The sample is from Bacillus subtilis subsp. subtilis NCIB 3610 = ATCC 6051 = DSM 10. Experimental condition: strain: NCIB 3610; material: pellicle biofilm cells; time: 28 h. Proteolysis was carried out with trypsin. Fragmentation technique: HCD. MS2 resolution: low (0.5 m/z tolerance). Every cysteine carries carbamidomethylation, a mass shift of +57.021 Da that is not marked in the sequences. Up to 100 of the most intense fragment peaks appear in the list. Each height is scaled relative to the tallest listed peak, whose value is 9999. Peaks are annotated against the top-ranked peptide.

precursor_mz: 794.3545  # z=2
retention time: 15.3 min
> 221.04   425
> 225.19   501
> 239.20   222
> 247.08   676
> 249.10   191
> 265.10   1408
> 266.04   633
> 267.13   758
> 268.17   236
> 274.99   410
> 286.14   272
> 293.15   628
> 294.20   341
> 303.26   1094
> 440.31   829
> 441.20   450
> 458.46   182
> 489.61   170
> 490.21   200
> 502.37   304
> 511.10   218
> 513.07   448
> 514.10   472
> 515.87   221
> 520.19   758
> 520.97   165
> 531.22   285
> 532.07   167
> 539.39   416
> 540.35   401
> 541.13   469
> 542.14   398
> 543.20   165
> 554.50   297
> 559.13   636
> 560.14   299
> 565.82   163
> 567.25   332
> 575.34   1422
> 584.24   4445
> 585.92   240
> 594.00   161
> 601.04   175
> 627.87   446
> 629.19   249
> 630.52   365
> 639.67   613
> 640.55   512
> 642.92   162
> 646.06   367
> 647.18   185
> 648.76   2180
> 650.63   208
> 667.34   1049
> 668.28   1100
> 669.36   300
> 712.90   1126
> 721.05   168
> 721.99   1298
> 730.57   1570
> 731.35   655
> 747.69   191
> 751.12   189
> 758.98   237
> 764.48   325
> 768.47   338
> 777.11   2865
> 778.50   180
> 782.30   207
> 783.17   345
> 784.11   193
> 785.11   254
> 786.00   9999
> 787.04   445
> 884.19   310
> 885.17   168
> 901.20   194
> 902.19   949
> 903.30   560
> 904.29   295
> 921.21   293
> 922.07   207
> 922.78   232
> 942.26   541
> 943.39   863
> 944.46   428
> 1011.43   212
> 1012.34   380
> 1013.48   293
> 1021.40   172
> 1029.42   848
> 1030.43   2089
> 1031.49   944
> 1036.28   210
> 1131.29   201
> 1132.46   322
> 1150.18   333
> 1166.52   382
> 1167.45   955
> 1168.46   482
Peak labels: 303.26 = y2, 440.31 = y3, 667.34 = y5, 782.30 = y6, 1029.42 = y8, 1166.52 = y9, 584.24 = y9^2, 648.76 = y10^2, 293.15 = b2, 559.13 = b4, 921.21 = b7, 286.14 = y2-NH3, 1011.43 = y8-H2O, 274.99 = b2-H2O, 541.13 = b4-H2O, 1131.29 = b9-NH3, 265.10 = a2, 531.22 = a4, 560.14 = b4 M+1, 922.07 = b7 M+1
Best match: EYEHSCDNLHRK, firm, 99%
Modified residues: only the fixed ones; Molecular formula: C65H98N22O23S; Monoisotopic mass: 1586.6896 Da; Mass error: +3.1 ppm; Intensity explained: 26%; Bonds covered: 7 of 11; Source protein: UPF0111 protein YkaA (ykaA, O34454); Position in protein: 147-158; Organism: Bacillus subtilis; Measured neutral mass: 1586.694 Da; Order not shown by the fragments: E1-Y2, S5-C6, N8-L9, R11-K12